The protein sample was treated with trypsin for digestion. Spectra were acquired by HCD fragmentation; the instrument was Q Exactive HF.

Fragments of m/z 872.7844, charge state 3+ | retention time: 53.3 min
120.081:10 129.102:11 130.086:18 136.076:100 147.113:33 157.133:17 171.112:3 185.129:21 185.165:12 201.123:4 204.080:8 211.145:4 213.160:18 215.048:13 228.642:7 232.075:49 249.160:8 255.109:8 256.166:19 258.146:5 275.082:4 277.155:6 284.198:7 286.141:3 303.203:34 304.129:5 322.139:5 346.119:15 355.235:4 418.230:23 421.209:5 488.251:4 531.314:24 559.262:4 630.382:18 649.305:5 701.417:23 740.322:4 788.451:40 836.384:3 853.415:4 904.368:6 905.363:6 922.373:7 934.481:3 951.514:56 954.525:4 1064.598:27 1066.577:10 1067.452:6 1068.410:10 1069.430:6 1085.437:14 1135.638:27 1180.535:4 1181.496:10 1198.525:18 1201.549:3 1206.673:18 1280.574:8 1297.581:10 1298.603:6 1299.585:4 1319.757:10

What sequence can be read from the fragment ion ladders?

The precursor is at m/z 872.7844, its charge is 3+, and its neutral mass is 2615.331 Da.

y ladder (C-terminus first), start = water + proton (19.018):
y1 147.113: +128.095 = K
y ion 303.203: +156.090 = a mass that would fit R, or G + V
y ion 418.230: +115.027 = D
y ion 531.314: +113.084 = L/I
y ion 630.382: +99.068 = V
y ion 701.417: +71.035 = A
y ion 788.451: +87.034 = S
y ion 951.514: +163.063 = Y
y ion 1064.598: +113.084 = L/I
y ion 1135.638: +71.040 = A
y ion 1206.673: +71.035 = A
y ion 1319.757: +113.084 = L/I
From the last y ion up to MH+: 1296.58 = a gap that this step does not resolve

Start at 1.007 (a proton) and follow the b series from the N-terminus:
b2 232.075: +231.068 = a mass that would fit A + C(+57.02)
b3 346.119: +114.044 = N
b ion 922.373: +576.254 = a gap that this step does not resolve
b ion 1085.437: +163.064 = Y
b ion 1198.525: +113.088 = L/I
b ion 1297.581: +99.056 = V

Together the steps give [231.068]N[576.254]YLVLAALYSAVLD[156.090]K, with each open stretch written as its mass. L is written for L/I.

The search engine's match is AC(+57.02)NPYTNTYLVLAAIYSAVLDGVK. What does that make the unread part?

The gap of 231.068 is AC(+57.02), calculated 231.068.
The gap of 576.254 is PYTNT, calculated 576.254.
The gap of 156.090 is GV, calculated 156.090.
Peptide mass: 2615.331 Da (calculated).

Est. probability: 99%
Interpreted peaks: 129.102 is y1-18, 130.086 is y1-17, 136.076 is Y immonium, 147.113 is y1, 157.133 is int. LA-28, 171.112 is int. AV, 185.129 is int. LA, 185.165 is int. LV-28, 204.080 is a2, 213.160 is int. LV, 232.075 is b2, 249.160 is int. YL-28, 256.166 is int. LAA, 258.146 is int. SAV, 275.082 is int. C(+57.02)N, 277.155 is int. YL, 284.198 is int. VLA, 286.141 is int. LDG, 303.203 is y3, 304.129 is int. YSA-18, 322.139 is int. YSA, 346.119 is b3, 355.235 is int. VLAA, 418.230 is y4, 421.209 is int. YSAV, 531.314 is y5, 630.382 is y6, 701.417 is y7, 740.322 is int. PYTNTY, 788.451 is y8, 904.368 is b8-18, 905.363 is b8-18 M+1, 922.373 is b8, 934.481 is y9-17, 951.514 is y9, 1064.598 is y10, 1068.410 is b9-17, 1085.437 is b9, 1135.638 is y11, 1181.496 is b10-17, 1198.525 is b10, 1206.673 is y12, 1297.581 is b11, 1319.757 is y13